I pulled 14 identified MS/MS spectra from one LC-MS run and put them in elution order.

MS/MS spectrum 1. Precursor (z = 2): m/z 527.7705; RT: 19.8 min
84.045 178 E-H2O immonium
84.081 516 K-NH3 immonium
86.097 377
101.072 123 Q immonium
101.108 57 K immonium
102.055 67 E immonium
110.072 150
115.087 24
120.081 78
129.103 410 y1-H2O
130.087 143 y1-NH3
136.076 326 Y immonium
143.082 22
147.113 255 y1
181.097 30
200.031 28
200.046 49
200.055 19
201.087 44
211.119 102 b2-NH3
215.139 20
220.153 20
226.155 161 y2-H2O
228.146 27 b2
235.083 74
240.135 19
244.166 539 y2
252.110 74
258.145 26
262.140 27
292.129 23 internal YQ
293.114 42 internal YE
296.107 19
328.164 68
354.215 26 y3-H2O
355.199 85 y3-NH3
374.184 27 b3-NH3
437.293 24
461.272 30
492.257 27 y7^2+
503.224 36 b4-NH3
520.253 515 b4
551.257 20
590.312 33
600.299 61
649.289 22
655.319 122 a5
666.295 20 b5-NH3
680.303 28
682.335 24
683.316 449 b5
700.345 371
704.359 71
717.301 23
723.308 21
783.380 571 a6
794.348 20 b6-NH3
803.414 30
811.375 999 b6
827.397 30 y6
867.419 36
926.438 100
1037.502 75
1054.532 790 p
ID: ARYEYQPK
Est. probability: 99%
Modifications: none
Chemical formula: C48H71N13O14
Precursor mass error: +2.0 ppm
Precursor neutral mass: 1053.526 Da
Looks chimeric with: KAAEEALYNEKGEK, 3+, precursor 527.27. Ions: 461.272: y4; 590.312: y5; 600.299: b6; 704.359: y6; 867.419: y7

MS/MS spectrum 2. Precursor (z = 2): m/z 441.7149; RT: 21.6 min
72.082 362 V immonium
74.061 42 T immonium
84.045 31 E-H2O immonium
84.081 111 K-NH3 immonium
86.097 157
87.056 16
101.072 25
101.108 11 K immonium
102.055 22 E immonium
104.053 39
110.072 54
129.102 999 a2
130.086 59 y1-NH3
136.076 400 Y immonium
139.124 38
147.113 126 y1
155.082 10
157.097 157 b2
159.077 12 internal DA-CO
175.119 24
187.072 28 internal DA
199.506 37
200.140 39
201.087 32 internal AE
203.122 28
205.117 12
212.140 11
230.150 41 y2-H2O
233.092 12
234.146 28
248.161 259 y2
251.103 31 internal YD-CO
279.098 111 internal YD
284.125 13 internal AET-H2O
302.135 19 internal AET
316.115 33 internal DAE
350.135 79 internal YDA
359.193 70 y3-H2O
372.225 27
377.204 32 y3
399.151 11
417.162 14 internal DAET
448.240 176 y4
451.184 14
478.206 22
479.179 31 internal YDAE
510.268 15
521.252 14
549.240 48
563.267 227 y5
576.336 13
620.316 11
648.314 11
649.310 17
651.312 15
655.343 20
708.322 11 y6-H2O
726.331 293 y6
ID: GVYDAETK
Est. probability: 99%
Modifications: none
Chemical formula: C38H59N9O15
Precursor mass error: +2.5 ppm
Precursor neutral mass: 881.415 Da

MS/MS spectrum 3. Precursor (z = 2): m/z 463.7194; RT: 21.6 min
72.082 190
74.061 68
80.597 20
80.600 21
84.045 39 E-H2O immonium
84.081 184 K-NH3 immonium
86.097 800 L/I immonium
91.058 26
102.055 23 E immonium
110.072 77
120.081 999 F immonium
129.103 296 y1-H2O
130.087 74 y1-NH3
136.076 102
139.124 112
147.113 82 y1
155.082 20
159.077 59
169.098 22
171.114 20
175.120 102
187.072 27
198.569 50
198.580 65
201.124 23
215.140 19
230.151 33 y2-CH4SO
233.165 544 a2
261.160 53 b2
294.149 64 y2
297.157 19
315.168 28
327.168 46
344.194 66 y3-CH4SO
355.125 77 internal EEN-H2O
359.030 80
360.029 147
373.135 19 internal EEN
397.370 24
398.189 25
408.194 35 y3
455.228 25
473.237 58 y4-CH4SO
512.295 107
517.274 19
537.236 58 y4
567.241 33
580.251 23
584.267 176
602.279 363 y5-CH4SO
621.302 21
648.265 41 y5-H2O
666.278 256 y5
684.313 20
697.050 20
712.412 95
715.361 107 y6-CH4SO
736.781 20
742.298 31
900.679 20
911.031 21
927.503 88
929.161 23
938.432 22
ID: FIEENM[Oxidation]K
Est. probability: 99%
Modifications: oxidation on M6
Chemical formula: C40H63N9O14S
Precursor mass error: +2.9 ppm
Precursor neutral mass: 925.424 Da

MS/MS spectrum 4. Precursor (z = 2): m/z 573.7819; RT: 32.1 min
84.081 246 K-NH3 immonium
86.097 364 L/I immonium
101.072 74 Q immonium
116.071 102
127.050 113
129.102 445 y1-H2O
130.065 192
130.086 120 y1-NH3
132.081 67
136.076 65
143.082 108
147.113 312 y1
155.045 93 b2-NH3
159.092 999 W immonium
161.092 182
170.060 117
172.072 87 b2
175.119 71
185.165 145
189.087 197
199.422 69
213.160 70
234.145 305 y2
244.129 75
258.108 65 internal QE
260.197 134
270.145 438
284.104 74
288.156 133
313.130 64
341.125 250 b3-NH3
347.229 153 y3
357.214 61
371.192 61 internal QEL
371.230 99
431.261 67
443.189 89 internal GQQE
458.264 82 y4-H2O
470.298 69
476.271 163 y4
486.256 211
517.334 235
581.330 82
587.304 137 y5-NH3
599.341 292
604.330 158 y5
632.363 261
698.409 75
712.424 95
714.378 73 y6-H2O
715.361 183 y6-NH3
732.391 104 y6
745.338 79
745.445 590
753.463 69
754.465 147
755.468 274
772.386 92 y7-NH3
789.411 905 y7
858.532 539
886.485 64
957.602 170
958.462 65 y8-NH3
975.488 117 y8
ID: GNWGQQELSK
Est. probability: 99%
Modifications: none
Chemical formula: C49H75N15O17
Precursor mass error: +2.4 ppm
Precursor neutral mass: 1145.549 Da
Looks chimeric with: STVILDKEIK, 2+, precursor 573.34. Ions: 189.087: b2; 260.197: y2; 288.156: b3; 517.334: y4; 632.363: y5; 745.445: y6; 858.532: y7; 886.485: b8; 957.602: y8

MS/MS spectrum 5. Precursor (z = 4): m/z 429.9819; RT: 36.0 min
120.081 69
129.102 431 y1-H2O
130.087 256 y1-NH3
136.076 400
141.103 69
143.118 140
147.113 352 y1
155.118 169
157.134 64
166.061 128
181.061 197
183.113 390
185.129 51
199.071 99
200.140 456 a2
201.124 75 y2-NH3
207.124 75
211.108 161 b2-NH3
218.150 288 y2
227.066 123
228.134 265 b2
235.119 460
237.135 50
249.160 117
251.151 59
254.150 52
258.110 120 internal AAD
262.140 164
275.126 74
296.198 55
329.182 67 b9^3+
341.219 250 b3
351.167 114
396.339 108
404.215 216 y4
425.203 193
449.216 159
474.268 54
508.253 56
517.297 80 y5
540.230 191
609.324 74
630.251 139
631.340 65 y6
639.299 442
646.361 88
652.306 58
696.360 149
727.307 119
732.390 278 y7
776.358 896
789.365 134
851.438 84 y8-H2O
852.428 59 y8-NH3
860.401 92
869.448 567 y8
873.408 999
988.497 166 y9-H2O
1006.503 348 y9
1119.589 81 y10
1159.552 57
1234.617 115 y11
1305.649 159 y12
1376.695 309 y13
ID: LNIAADIHHTNIGEAK
Est. probability: 99%
Modifications: none
Chemical formula: C74H121N23O24
Precursor mass error: +1.8 ppm
Precursor neutral mass: 1715.898 Da

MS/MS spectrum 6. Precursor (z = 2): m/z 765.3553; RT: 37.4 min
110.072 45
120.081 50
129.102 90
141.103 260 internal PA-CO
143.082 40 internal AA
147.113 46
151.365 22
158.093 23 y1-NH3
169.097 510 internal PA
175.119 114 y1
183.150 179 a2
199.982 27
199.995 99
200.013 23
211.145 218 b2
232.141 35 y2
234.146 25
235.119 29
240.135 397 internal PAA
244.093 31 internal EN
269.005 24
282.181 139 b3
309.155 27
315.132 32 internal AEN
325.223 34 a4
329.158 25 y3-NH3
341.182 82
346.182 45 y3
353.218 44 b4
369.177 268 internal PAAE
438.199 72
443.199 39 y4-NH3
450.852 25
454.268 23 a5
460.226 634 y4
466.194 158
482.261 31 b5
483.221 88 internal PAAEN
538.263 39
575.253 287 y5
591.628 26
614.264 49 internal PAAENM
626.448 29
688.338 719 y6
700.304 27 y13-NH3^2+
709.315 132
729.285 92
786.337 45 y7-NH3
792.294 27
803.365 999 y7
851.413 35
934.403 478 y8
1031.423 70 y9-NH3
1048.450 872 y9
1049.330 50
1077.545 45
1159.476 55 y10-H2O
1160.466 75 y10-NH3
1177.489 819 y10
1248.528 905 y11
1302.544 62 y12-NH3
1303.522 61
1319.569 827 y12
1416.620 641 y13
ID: IPAAENMDIDNNGR
Est. probability: 99%
Modifications: none
Chemical formula: C61H100N20O24S
Precursor mass error: +1.3 ppm
Precursor neutral mass: 1528.696 Da

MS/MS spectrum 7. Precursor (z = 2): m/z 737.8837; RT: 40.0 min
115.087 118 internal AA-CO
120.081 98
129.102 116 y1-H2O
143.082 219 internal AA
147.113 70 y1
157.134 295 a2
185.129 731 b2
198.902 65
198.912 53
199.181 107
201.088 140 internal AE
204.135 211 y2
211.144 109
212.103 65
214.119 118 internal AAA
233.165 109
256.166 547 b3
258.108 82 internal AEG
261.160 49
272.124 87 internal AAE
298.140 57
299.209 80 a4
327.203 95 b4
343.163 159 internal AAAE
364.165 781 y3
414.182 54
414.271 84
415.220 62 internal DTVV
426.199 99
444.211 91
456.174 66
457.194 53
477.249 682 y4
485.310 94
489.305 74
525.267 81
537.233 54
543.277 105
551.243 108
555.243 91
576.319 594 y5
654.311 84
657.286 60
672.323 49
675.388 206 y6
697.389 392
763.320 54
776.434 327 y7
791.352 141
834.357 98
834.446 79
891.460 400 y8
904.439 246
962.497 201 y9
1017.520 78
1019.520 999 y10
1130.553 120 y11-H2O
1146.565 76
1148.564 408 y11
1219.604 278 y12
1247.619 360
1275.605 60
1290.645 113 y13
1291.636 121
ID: IAAAEGADTVVIC[Carbamidomethyl]GK
Est. probability: 99%
Modifications: carbamidomethylation on C13
Chemical formula: C62H107N17O22S
Precursor mass error: +2.1 ppm
Precursor neutral mass: 1473.753 Da
Looks chimeric with: TPEEIITEEQER, 2+, precursor 737.36. Ions: 457.194: b4; 791.352: y6; 904.439: y7; 1017.520: y8; 1146.565: y9; 1275.605: y10

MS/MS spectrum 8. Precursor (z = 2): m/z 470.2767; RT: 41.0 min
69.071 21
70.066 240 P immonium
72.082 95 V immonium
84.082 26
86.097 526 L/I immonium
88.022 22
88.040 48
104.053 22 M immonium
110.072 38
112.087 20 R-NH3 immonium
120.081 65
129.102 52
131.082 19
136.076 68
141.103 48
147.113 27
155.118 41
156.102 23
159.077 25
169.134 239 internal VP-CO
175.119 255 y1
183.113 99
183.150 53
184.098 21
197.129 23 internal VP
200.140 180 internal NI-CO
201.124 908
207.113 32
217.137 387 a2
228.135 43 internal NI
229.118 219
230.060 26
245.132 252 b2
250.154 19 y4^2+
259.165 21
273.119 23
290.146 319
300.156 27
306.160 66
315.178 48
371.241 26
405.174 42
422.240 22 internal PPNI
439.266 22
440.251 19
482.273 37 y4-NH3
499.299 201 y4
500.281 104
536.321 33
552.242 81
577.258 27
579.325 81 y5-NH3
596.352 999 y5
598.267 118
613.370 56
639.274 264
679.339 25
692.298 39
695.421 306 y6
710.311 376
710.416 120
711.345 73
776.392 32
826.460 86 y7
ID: IMVPPNIR
Est. probability: 99%
Modifications: none
Chemical formula: C42H74N12O10S
Precursor mass error: +1.8 ppm
Precursor neutral mass: 938.539 Da
Looks chimeric with: DLASFDDR, 2+, precursor 469.72. Ions: 229.118: b2; 290.146: y2; 300.156: b3; 405.174: y3; 552.242: y4; 639.274: y5; 710.311: y6

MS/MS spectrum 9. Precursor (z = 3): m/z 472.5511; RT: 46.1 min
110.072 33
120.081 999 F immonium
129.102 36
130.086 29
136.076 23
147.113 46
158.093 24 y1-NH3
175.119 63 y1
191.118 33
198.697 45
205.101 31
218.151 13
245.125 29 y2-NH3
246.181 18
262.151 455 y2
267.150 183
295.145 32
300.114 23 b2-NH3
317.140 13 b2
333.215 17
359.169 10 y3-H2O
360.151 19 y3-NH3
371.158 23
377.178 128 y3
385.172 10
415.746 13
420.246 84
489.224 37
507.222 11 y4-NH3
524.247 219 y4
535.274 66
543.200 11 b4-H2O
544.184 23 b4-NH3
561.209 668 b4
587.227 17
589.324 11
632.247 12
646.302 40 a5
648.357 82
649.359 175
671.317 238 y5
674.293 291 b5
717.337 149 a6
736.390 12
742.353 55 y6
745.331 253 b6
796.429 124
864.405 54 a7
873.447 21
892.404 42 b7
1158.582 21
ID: C[Carbamidomethyl]REDLAFFDSR
Est. probability: 99%
Modifications: carbamidomethylation on C1
Chemical formula: C60H90N18O20S
Precursor mass error: +1.1 ppm
Precursor neutral mass: 1414.631 Da
Looks chimeric with: FFIDSSVK, 2+, precursor 471.75. Ions: 147.113: y1; 246.181: y2; 295.145: b2; 333.215: y3; 420.246: y4; 535.274: y5; 648.357: y6

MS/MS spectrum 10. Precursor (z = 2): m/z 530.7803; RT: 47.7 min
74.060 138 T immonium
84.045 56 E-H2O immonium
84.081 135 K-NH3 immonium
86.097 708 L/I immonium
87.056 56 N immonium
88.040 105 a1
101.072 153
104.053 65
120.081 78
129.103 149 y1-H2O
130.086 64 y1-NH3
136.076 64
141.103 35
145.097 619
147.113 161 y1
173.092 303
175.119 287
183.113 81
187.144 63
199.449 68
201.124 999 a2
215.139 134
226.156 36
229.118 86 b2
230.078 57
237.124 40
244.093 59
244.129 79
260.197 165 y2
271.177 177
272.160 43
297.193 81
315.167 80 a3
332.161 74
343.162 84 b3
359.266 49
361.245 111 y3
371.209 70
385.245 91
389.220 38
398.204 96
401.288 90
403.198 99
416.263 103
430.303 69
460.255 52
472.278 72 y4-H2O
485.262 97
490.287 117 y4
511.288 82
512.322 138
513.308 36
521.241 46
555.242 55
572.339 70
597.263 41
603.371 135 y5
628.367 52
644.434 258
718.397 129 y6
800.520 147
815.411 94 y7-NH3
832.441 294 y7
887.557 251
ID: DLNDIETLK
Est. probability: 99%
Modifications: none
Chemical formula: C45H77N11O18
Precursor mass error: +1.2 ppm
Precursor neutral mass: 1059.546 Da
Looks chimeric with: TASGVITAVLK, 2+, precursor 530.33. Ions: 173.092: b2; 359.266: y3; 430.303: y4; 644.434: y6; 800.520: y8; 887.557: y9

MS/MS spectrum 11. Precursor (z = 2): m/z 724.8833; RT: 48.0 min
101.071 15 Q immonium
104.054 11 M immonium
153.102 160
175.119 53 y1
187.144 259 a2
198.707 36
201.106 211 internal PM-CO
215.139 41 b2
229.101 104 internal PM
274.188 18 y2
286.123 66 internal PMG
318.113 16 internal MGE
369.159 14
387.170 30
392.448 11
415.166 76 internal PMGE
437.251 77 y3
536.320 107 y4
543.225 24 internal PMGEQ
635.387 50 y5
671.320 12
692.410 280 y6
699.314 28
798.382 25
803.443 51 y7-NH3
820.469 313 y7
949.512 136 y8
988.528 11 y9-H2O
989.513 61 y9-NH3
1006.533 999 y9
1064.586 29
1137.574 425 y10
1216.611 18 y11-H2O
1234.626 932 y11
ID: TLPMGEQGVVYVR
Est. probability: 99%
Modifications: none
Chemical formula: C64H105N17O19S
Precursor mass error: +1.9 ppm
Precursor neutral mass: 1447.752 Da

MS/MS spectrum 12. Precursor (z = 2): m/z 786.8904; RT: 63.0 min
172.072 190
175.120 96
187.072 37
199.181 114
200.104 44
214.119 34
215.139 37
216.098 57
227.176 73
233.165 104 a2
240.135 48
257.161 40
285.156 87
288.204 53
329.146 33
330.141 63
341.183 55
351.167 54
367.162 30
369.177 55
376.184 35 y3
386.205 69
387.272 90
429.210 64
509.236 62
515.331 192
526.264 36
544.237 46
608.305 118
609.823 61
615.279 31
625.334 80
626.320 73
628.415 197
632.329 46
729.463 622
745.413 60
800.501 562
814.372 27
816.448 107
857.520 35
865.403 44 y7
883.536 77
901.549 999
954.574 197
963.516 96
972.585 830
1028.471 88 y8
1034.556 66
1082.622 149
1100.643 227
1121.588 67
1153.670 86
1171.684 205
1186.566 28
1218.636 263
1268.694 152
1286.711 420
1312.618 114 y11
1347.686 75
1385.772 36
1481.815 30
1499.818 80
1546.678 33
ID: FIGNLYNEFVNDK
Est. probability: 90%
Modifications: none
Chemical formula: C73H105N17O22
Precursor mass error: +2.7 ppm
Precursor neutral mass: 1571.766 Da
Looks chimeric with: IIEPSAFALNELEK, 2+, precursor 787.43. Ions: 227.176: b2; 632.329: y5; 745.413: y6; 816.448: y7; 963.516: y8; 1034.556: y9; 1121.588: y10; 1218.636: y11; 1347.686: y12

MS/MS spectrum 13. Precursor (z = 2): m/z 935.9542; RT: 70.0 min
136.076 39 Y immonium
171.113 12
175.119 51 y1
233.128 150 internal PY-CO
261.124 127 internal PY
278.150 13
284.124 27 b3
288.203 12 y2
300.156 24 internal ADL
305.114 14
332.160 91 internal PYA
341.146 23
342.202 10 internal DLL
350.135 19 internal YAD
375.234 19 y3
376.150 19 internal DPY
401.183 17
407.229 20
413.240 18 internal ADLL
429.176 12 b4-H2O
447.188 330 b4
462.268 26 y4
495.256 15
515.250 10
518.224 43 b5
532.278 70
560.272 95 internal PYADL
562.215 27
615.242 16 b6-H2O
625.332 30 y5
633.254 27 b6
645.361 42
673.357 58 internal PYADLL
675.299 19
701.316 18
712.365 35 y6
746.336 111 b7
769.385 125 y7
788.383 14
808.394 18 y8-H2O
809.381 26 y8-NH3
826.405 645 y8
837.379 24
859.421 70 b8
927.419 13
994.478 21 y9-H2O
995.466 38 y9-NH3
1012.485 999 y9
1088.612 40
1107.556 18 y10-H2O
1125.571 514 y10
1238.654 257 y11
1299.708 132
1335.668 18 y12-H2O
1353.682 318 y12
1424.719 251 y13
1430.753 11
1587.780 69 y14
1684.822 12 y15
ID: ADPYADLLWGGSYSSIR
Est. probability: 99%
Modifications: none
Chemical formula: C85H123N21O27
Precursor mass error: +2.2 ppm
Precursor neutral mass: 1869.894 Da

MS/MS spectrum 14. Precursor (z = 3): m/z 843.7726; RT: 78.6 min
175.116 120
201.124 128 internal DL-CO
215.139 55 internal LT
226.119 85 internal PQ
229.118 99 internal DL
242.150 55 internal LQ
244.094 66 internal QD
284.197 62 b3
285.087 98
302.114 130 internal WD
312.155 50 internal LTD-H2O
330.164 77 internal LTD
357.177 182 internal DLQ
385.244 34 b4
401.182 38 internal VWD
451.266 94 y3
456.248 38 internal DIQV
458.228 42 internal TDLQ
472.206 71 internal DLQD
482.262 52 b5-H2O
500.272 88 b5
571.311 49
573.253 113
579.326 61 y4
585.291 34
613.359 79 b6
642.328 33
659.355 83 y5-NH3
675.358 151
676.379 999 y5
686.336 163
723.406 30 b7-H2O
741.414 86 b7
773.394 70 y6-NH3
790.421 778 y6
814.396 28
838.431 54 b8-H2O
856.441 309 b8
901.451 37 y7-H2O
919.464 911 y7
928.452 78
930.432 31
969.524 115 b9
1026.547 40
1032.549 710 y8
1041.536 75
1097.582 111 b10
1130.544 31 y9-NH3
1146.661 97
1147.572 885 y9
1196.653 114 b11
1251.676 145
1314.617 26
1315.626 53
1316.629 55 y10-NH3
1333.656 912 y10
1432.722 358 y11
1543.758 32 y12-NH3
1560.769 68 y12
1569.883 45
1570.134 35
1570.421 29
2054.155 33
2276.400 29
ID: AVLTDLQDIQVWDIENPQLYR
Est. probability: 99%
Modifications: none
Chemical formula: C114H177N29O36
Precursor mass error: +1.9 ppm
Precursor neutral mass: 2528.296 Da

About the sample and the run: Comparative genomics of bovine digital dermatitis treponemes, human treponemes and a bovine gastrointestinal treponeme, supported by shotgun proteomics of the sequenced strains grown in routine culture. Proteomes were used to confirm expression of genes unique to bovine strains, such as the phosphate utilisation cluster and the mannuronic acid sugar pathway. Proteolysis: trypsin. These spectra were measured on Q Exactive.